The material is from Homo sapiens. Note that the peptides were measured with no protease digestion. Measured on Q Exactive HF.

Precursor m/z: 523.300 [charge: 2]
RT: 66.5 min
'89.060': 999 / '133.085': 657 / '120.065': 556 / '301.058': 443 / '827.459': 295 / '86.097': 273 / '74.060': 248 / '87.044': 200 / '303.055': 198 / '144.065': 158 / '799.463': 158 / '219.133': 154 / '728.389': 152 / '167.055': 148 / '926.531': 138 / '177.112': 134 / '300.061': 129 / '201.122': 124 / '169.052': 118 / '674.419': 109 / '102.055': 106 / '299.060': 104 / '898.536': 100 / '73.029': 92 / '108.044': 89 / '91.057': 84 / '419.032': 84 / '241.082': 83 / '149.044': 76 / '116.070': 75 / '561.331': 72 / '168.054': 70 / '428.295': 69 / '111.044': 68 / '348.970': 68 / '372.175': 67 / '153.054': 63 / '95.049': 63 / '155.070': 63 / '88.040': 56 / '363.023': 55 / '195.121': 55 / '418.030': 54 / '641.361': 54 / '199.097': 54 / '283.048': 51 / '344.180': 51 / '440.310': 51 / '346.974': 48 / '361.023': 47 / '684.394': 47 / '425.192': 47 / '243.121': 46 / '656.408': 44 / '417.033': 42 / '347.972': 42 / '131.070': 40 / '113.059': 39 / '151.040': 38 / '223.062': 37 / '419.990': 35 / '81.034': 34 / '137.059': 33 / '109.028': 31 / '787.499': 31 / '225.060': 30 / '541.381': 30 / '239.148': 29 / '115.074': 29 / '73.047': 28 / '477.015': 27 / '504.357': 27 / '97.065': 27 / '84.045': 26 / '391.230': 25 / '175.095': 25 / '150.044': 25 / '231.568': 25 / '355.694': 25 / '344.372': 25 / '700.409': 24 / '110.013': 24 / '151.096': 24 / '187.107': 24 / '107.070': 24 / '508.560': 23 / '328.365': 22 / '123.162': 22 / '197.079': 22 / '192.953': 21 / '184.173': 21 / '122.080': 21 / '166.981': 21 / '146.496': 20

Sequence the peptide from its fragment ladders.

Precursor at m/z 523.300 and 2+, hence neutral mass 1044.585 Da.

Stepping through the y ions from the C-terminus, beginning from water plus a proton (19.018):
y1 120.065: +101.047 = T
y2 219.133: +99.068 = V
y 561.331: +342.198 = possibly R + W (order not shown)
y 674.419: +113.088 = L/I
y 787.499: +113.080 = L/I
Subtract the last y ion from the whole peptide (MH+): 258.09 = maybe E + E

b series, reading in from the N-terminus, initial value a proton (1.007):
b1 144.065: +143.058 = T with the terminal +42.01
b3 372.175: +228.110 = possibly D + L/I, or E + V, or M + P (order not shown)
b5 641.361: +269.186 = possibly L/I + R (order not shown)
b6 728.389: +87.028 = S
b7 827.459: +99.070 = V
b8 926.531: +99.072 = V
MH+ - H2O - last b ion: 101.05 = T

From b 144.065, y 787.499 and the neutral mass: 115.04 = D
From b 641.361, y 561.331 and the neutral mass: 156.09 = R

[+42.0106]-TDLLRSVVT matches; calculated mass 1044.582 Da. The masses do not tell L from I, so that choice is not read from the ladders.

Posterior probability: 0.99
Fragment matches: 120.07 y1; 827.46 b7; 86.10 imm. L/I; 74.06 imm. T; 144.07 b1; 799.46 a7; 219.13 y2; 728.39 b6; 926.53 b8; 201.12 y2-H2O; 674.42 y6; 102.06 y1-H2O; 898.54 a8; 241.08 b2-H2O; 116.07 a1; 561.33 y5; 372.18 b3; 88.04 imm. D; 641.36 b5; 344.18 a3; 656.41 y6-H2O; 787.50 y7; 355.69 b6-H2O(2+)